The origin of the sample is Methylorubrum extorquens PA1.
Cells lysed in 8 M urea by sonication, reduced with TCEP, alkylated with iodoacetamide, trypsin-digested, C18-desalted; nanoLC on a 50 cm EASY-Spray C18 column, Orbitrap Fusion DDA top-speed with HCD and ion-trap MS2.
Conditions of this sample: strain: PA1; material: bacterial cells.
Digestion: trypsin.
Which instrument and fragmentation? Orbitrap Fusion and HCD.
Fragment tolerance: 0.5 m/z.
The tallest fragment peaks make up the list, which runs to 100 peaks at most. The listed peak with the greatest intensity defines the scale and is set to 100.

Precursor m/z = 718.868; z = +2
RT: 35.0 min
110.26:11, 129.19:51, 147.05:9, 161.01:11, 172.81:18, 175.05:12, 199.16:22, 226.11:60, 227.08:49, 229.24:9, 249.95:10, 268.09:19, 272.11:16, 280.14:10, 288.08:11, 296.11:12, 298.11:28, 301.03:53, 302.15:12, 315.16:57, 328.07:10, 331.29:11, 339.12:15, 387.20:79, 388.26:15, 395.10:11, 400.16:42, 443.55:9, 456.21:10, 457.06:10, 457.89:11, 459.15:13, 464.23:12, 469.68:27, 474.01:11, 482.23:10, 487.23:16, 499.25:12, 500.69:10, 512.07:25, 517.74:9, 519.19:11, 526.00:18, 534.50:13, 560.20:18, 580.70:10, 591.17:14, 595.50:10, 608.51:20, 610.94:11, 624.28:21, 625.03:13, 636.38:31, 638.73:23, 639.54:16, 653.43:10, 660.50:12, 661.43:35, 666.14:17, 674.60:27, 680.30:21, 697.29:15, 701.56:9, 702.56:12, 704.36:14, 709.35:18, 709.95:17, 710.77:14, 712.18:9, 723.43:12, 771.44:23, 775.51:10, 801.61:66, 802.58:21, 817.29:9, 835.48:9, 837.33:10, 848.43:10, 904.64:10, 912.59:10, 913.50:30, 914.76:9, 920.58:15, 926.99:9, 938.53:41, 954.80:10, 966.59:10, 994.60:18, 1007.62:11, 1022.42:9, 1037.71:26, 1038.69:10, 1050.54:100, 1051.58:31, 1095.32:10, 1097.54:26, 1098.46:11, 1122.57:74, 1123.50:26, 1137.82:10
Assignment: DGQVVHPNFQPKA (0.99)
Intensity explained: 28% | Observed mass: 1435.721 Da | Stretches of unproven order: G2-Q3, N8-F9, P11-A13
Peak identities: 315.16 [y3], 704.36 [y6], 801.61 [y7], 938.53 [y8], 1037.71 [y9], 661.43 [y12^2+], 301.03 [b3], 400.16 [b4], 499.25 [b5], 636.38 [b6], 994.60 [b9], 1122.57 [b10], 482.23 [b5-NH3], 709.95 [prec-H2O^2+], 110.26 [H immonium], 802.58 [y7 isotope], 1038.69 [y9 isotope], 1123.50 [b10 isotope]